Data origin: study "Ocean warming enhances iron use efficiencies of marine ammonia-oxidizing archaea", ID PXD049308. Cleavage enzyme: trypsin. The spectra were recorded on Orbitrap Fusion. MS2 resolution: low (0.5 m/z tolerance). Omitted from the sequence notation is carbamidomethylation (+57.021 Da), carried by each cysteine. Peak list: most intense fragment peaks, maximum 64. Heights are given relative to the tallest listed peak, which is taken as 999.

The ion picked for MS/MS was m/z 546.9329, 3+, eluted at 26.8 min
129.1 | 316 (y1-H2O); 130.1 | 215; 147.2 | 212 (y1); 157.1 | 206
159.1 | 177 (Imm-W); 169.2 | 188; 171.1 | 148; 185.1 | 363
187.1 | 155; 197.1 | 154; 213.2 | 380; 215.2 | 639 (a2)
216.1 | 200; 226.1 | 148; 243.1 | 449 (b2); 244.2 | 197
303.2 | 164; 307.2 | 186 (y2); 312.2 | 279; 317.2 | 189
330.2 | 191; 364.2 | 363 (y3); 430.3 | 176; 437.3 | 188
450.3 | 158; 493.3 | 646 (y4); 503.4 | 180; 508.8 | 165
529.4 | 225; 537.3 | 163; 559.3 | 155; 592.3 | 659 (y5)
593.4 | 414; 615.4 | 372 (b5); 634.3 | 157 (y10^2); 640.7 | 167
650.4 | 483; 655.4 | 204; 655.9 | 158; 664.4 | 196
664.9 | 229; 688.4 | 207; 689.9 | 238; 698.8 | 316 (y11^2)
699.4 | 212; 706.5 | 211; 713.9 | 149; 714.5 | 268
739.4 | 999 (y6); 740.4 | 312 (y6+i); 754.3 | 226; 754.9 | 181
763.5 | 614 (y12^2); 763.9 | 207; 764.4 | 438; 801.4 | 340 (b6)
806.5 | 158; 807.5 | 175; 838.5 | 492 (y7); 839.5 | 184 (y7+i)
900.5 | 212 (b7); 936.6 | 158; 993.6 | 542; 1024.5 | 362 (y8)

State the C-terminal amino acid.
The residue is lysine (K).

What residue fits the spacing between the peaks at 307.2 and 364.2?
The spacing comes out at 57.0. That corresponds to glycine (G), residue mass 57.0.

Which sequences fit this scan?
IEEDKWVFVEGCK
Confidence in the match: firm, 99%

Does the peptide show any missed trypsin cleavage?
1, on the C-terminal side of K5.

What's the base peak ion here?
At m/z 739.4: y6, corresponding to the last 6 residues (FVEGCK), charge 1+.

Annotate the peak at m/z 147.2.
The peak at m/z 147.2 is y1: the last residue (K), charge 1+.

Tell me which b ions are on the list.
b2, b5, b6 and b7.